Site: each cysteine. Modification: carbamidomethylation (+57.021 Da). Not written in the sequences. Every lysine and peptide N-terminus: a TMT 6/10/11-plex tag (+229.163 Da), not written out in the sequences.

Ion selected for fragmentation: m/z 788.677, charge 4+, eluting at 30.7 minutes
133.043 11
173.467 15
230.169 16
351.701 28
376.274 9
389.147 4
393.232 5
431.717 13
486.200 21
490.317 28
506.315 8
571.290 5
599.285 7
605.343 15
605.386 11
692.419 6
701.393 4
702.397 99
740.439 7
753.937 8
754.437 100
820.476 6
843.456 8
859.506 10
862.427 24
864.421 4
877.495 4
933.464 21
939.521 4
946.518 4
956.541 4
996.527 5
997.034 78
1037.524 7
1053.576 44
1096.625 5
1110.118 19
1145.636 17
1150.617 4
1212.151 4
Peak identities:
376.274,y1 +K
490.317,y2 +N
605.343,y3 +D
702.397,y4 +P
351.701,y4(2+)
862.427,y5 +C
431.717,y5(2+)
933.464,y6 +A
393.232,b1 +Y
506.315,b2 +L
605.386,b3 +V
692.419,b4 +S
820.476,b5 +Q
877.495,b6 +G
1037.524,b7 +C
1150.617,b8 +I
754.437,b9(2+) +K
859.506,b11(2+) +PL
939.521,b12(2+) +C
997.034,b13(2+) +D
1053.576,b14(2+) +L
1110.118,b15(2+) +L
1145.636,b16(2+) +A
389.147,internal-LCD
486.200,internal-PLCD
599.285,internal-PLCDL
133.043,immonium C(cam)
230.169,cleaved tag
Sequences that fit:
- YLVSQGCIKPLCDLLACPDNK, 0.99
Calculated mass: 3150.6848 Da
Explained intensity: 90%
Cleavages seen: 19 of 20
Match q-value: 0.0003
Precursor neutral mass: 3150.679 Da
Residues the ladder does not order: P10-L11

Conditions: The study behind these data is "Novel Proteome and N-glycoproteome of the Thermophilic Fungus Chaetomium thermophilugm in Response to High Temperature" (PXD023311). This sample is of Thermochaetoides thermophila origin. Sample conditions: strain: CGMCC 3.17990; material: mycelium; medium: CCM medium; time: 3 days growth; temperature: 30, 50 and 55 °C mixed in one TMT set; fraction: 1. The sample was digested using trypsin. Mass spectrometer: Q Exactive Plus. Fragmentation method: HCD.